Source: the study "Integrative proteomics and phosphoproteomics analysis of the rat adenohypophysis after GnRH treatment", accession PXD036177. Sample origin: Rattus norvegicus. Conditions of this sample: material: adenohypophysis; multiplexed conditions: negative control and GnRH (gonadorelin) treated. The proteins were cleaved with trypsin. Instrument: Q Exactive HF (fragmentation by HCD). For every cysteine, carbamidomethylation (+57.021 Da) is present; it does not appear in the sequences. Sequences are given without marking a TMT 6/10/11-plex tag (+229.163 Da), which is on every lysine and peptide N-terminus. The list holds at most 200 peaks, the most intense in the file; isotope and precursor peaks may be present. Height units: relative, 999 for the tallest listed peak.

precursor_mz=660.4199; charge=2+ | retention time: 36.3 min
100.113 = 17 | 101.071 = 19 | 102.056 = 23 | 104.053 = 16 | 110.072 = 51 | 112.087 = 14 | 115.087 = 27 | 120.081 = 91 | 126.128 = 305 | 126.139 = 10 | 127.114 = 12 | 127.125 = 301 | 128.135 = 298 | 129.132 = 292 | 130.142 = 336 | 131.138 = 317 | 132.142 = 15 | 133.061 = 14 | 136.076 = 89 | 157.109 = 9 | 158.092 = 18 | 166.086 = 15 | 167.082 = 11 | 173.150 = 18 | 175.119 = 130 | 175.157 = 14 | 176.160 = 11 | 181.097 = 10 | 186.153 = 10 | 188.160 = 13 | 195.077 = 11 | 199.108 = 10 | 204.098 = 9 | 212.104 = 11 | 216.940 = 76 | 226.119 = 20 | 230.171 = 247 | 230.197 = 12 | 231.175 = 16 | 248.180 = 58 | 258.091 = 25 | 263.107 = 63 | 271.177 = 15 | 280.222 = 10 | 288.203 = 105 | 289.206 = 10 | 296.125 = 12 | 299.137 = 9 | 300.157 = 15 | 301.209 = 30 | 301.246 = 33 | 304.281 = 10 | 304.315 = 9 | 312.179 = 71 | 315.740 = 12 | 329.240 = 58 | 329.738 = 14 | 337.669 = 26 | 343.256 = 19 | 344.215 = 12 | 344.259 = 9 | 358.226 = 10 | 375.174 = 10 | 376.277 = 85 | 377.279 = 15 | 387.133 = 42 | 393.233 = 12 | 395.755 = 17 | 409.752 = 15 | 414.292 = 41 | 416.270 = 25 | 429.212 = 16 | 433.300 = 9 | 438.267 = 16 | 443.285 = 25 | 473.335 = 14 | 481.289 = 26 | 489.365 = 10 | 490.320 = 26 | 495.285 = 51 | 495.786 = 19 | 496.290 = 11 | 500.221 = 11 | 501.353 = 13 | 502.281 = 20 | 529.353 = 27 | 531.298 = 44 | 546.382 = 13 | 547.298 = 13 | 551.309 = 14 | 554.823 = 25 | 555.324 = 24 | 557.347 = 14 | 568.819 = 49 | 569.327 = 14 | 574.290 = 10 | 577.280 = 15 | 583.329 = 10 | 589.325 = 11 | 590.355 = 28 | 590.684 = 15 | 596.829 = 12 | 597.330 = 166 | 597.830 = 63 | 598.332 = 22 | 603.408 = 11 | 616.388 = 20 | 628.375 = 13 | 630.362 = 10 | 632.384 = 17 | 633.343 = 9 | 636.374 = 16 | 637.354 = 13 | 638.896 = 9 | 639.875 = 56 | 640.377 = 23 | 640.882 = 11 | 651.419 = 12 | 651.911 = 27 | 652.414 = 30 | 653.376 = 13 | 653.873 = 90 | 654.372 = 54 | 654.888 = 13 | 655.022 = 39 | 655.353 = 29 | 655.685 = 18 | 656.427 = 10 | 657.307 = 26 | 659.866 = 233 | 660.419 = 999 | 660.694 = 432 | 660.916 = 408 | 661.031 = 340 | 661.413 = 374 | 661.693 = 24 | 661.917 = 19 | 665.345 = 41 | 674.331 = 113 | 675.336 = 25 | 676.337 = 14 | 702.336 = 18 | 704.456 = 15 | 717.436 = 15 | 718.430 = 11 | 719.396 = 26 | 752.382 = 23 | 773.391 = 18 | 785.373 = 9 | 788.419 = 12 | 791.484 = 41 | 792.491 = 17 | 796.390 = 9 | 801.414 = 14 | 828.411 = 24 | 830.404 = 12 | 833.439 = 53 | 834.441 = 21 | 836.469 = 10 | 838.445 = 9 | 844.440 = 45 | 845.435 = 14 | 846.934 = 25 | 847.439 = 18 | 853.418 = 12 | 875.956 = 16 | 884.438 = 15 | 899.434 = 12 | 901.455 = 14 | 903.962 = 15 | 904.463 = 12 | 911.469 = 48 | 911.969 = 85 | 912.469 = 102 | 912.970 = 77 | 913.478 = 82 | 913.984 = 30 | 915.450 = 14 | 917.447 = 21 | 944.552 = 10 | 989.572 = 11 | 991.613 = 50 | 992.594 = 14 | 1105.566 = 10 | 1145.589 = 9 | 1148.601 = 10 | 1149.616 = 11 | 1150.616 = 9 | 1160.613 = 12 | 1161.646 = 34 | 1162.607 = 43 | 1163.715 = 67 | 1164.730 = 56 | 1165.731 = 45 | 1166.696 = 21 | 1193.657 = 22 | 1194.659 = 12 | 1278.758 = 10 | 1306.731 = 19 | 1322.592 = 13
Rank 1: VSISTLNK
Probability: 0.90
Lower-ranked matches: none found
Modifications: only the fixed ones; Monoisotopic mass: 1318.8226 Da; Precursor error: +2.0 ppm; Intensity explained: 45%
Annotated peaks: reporter at 126.128 | reporter at 127.125 | reporter at 128.135 | reporter at 129.132 | reporter at 130.142 | reporter at 131.138 | reporter isotope at 132.142 | intact tag at 230.171 | intact tag isotope at 231.175 | a1 at 301.246 | b1 at 329.240 | y4-NH3++ at 344.215 | y1 at 376.277 | y1 isotope at 377.279 | b2 at 416.270 | y2 at 490.320 | b3 at 529.353 | y3 at 603.408 | b4 at 616.388 | precursor-H2O++ at 651.419 | precursor-NH3++ at 651.911 | precursor-NH3++ isotope at 652.414 | precursor++ at 660.419 | precursor++ isotope at 660.916 | precursor++ 2nd isotope at 661.413 | precursor++ 3rd isotope at 661.917 | y4 at 704.456 | b5 at 717.436 | y5 at 791.484 | y5 isotope at 792.491
Likely interfering peptide: KACGNFGIPCELR [z=3] - y1 at 175.119 | y2 at 288.203 | y4 at 577.280 | y5 at 674.331 | y7 at 844.440 | b7 at 1193.657 | b8 at 1306.731